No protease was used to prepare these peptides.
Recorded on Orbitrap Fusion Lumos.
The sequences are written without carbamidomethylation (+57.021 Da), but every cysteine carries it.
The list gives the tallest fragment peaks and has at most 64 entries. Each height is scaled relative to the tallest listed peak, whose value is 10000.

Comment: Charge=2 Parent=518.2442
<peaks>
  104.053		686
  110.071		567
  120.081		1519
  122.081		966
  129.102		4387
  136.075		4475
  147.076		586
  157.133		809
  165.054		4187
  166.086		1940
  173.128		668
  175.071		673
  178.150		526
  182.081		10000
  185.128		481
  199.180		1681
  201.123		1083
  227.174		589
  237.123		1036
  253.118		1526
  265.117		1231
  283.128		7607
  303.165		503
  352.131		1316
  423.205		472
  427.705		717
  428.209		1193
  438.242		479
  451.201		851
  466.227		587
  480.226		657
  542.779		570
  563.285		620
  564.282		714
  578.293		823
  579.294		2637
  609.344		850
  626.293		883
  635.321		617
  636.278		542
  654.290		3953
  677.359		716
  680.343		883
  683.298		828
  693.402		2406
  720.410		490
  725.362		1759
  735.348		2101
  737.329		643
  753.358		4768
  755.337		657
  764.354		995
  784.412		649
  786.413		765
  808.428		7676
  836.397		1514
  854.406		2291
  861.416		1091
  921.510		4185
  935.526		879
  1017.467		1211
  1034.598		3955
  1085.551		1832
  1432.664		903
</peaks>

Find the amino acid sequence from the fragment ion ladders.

Given a precursor m/z of 518.2442 and a charge of 2+, the neutral mass equals 1034.474 Da.

For the y series, read from the C-terminus and start from water plus a proton (19.018):
y1 182.081: +163.063 = Y
y2 283.128: +101.047 = T
y(n) 861.416: +578.288 = a gap (residues unknown)
What is left from the last y ion to MH+: 174.07 = a gap consistent with S + S

b ladder as read from the N-terminus, with a proton (1.007) as the base:
b2 175.071: +174.064 = a gap consistent with S + S
b3 303.165: +128.094 = K
b4 466.227: +163.062 = Y
b6 654.290: +188.063 = a gap, perhaps G + M, or S + T
b7 753.358: +99.068 = V
b8 854.406: +101.048 = T
From the last b ion to the whole peptide (MH+ - H2O): 163.06 = Y

From these steps alone: <174.064>KY<188.063>VTY.

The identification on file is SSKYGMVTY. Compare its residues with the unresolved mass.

174.064 = SS (calculated 174.064)
188.063 = GM (calculated 188.062)
Calculated mass 1034.474 Da; observed 1034.474 Da.

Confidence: very strong, 99%
Interpreted peaks: y1 = 182.081; y2 = 283.128; b7 = 753.358; Imm-Y = 136.075; b6 = 654.290; b8 = 854.406; b7-H2O = 735.348; a7 = 725.362; b8-H2O = 836.397; int. YGM = 352.131; y2-H2O = 265.117; y7 = 861.416; a6 = 626.293; int. YGMV = 451.201; b8++ = 427.705; Imm-M = 104.053; b2 = 175.071; int. KYGM = 480.226; b4 = 466.227; a2 = 147.076; b6-H2O = 636.278; b3 = 303.165